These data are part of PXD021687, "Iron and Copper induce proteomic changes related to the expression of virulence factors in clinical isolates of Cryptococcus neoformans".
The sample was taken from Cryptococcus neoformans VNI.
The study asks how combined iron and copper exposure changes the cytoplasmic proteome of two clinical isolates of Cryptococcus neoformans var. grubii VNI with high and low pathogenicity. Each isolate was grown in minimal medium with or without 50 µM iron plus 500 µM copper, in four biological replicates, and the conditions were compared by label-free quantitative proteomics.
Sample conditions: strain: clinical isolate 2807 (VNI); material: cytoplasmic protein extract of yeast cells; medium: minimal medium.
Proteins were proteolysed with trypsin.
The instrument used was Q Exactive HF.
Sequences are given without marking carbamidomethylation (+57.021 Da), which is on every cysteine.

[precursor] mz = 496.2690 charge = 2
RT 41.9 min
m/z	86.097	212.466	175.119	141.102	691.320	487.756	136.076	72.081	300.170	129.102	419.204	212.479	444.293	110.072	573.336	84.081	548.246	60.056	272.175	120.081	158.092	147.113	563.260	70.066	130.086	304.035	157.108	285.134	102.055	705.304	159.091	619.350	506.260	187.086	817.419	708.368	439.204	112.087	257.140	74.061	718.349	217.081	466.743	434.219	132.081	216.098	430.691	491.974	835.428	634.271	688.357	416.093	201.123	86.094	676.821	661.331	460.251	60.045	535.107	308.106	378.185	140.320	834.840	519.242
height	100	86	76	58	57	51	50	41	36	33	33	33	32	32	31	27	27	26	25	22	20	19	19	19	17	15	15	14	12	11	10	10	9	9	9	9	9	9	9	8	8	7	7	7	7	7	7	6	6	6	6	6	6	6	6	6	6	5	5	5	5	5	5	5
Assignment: RFDELGVR
Match confidence: 99%
Alternatives: none in contention
Mods: none; Calculated mass: 990.5247 Da; Share of listed intensity explained: 40%; Cleavages seen: 7 of 7; Measured neutral mass: 990.523 Da
Peak assignments: Imm-V (72.081) | Imm-L/I (86.097) | Imm-E (102.055) | Imm-R-17 (112.087) | Imm-F (120.081) | y(1)-18 (157.108) | y(1)-17 (158.092) | y(1) (175.119) | b(3) (419.204) | y(4) (444.293) | precursor-17^2+ (487.756) | b(4) (548.246) | y(5) (573.336) | b(5) (661.331) | y(6) (688.357) | b(6) (718.349) | b(7) (817.419) | y(7) (835.428)
Looks chimeric with: KYVDIYADNEEK (3+), giving y(1) (147.113) | b(4) (506.260) | y(4) (519.242) | y(5) (634.271) | y(6) (705.304)